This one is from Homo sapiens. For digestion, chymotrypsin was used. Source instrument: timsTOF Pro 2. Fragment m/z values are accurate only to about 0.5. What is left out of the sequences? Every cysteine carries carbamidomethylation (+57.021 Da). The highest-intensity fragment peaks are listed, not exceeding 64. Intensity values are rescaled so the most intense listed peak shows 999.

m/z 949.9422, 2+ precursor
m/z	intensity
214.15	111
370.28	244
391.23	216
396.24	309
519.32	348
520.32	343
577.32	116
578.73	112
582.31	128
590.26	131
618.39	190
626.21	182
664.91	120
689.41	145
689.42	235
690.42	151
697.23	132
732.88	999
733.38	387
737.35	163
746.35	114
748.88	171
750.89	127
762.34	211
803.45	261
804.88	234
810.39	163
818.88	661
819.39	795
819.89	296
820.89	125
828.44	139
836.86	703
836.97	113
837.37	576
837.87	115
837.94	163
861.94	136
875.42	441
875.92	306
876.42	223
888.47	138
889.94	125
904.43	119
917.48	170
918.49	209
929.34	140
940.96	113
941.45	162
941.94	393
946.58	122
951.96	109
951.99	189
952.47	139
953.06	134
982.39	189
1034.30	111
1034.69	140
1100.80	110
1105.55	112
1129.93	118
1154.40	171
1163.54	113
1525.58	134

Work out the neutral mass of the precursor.
The neutral mass is 1897.870 Da, from (m/z − 1.00728) × 2.

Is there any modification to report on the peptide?
No reportable modification.

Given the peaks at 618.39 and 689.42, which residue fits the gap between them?
A gap of 71.03 fits alanine (A), residue mass 71.04.

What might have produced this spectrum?
IIFSDCDMNNAVKGALM
Confidence: 99%
Alternatives: none found

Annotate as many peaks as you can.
[(391.23, "y4"), (519.32, "y5"), (618.39, "y6"), (689.42, "y7"), (803.45, "y8"), (917.48, "y9"), (1163.54, "y11"), (582.31, "y11++"), (1525.58, "y14"), (836.86, "y15++"), (982.39, "b8"), (818.88, "b15++"), (875.42, "b16++"), (940.96, "precursor-H2O++")]

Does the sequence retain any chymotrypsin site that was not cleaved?
2, located after F3 and L16.

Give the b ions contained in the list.
b8, b15 and b16.

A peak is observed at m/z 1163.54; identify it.
The ion y11 gives the peak at m/z 1163.54; it corresponds to the last 11 residues (DMNNAVKGALM), charge 1+.